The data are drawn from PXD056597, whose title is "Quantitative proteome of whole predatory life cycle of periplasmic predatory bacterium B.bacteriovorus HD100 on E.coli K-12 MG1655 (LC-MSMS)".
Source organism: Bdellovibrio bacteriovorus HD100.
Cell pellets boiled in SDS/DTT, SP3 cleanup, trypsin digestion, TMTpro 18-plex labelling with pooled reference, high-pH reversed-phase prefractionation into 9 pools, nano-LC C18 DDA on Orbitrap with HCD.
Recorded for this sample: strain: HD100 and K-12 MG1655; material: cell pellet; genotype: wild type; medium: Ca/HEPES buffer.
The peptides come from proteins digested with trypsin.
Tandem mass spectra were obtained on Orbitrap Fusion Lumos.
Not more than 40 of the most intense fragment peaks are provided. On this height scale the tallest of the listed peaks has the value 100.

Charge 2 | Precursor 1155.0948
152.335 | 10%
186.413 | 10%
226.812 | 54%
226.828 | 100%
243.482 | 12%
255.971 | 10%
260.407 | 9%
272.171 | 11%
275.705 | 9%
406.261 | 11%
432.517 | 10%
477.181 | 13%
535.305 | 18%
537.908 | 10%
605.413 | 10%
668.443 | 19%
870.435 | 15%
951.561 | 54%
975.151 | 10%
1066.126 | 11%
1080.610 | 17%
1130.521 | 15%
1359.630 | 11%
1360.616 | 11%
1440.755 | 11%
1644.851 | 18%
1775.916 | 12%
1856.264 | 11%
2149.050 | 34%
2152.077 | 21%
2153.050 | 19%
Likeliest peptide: (+304.21)-TEMGFMEVEPGEIALVPR
P(correct): 90%
Next best: n/a
Modifications: a TMTpro tag on the N-terminus
Chemical formula: C96[13C]7H166N22[15N]2O31S2
Monoisotopic mass: 2308.1768 Da
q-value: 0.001
Protein match: Homogentisate 1,2-dioxygenase (hmgA, Q6MIH3)
Position in protein: 173-190
Neutral mass: 2308.175 Da
Stretches of unproven order: M3-F5, M6-E7, P10-E12, I13-V16, P17-R18
Fragment assignments:
- y2, 272.171
- y6, 668.443
- y9, 951.561
- y10, 1080.610
- b1, 406.261
- b2, 535.305
- b5, 870.435
- b7, 1130.521